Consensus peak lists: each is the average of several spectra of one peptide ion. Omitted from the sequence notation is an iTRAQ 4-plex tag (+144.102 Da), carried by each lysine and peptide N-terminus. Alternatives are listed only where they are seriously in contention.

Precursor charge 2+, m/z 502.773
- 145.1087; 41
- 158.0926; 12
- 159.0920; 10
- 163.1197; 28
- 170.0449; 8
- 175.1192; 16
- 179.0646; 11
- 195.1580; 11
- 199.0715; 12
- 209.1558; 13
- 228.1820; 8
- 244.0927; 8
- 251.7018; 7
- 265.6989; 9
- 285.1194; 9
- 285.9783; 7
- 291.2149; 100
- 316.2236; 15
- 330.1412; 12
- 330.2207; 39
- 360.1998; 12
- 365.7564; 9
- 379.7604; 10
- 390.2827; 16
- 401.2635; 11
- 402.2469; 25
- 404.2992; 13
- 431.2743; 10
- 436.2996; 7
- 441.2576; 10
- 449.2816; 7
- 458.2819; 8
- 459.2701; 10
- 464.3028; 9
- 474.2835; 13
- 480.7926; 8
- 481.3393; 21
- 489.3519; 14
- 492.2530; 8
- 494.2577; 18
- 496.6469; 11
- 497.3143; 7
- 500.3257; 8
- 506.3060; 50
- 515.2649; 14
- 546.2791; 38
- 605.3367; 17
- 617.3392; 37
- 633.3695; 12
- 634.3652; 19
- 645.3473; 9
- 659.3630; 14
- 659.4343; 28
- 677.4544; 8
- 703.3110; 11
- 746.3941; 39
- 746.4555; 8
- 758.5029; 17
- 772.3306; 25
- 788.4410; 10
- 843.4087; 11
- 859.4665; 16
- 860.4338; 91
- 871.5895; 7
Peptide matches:
1. NSLWQGR, probability 0.99
Mods: only the fixed ones; Cleavages seen: 5 of 6; Residues whose order the peaks leave open: Q5-G6
Annotation: y1 +R at 175.1192; y3 +QG at 360.1998; y4 +W at 546.2791; y5 +L at 659.3630; y6 +S at 746.3941; b3 +NSL at 459.2701; b4 +W at 645.3473; y1-17 at 158.0926; b3-18 at 441.2576; a3 at 431.2743; p-17^2 at 494.2577; imm. W at 159.0920; tag ion at 145.1087

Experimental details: Material from Plasmodium falciparum was analysed. MS2 fragmentation method: HCD.